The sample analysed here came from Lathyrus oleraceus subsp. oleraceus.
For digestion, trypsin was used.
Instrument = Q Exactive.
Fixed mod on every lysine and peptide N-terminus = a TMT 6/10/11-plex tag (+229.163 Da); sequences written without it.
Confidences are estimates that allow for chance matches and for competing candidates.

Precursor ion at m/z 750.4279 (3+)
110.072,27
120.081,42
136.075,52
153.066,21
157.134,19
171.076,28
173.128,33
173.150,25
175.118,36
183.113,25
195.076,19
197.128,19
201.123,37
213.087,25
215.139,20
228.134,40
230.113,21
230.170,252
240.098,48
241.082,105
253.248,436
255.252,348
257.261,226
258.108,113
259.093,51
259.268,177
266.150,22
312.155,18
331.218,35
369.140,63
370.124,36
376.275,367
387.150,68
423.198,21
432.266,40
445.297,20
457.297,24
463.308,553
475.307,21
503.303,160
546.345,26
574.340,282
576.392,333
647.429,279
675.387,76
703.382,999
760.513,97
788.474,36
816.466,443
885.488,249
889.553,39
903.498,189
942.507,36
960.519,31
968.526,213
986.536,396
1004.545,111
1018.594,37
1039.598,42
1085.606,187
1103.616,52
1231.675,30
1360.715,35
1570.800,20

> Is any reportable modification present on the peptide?
None.

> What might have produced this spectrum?
TTAAELSTVQEELALSK
Estimated confidence: 0.99
Other contenders: none close

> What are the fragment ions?
173.128  int(LS-28)
183.113  int(LS-18)
201.123  int(LS)
228.134  int(VQ)
230.113  int(QE-28)
230.170  tag ion
240.098  int(QE-18)
241.082  int(EE-18)
258.108  int(QE)
259.093  int(EE)
331.218  b1
369.140  int(QEE-18)
376.275  y1
387.150  int(QEE)
432.266  b2
445.297  y2-18
463.308  y2
475.307  a3
503.303  b3
546.345  a4
574.340  b4
576.392  y3
647.429  y4
675.387  a5
703.382  b5
760.513  y5
788.474  a6
816.466  b6
885.488  b7-18
889.553  y6
903.498  b7
986.536  b8-18
1004.545  b8
1018.594  y7
1085.606  b9-18
1103.616  b9
1231.675  b10
1360.715  b11

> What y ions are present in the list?
y1, y2, y3, y4, y5, y6 and y7.

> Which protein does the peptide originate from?
Uncharacterized protein (KIW84_074098, A0A9D4VSV0, Pisum sativum), residues 277 to 293.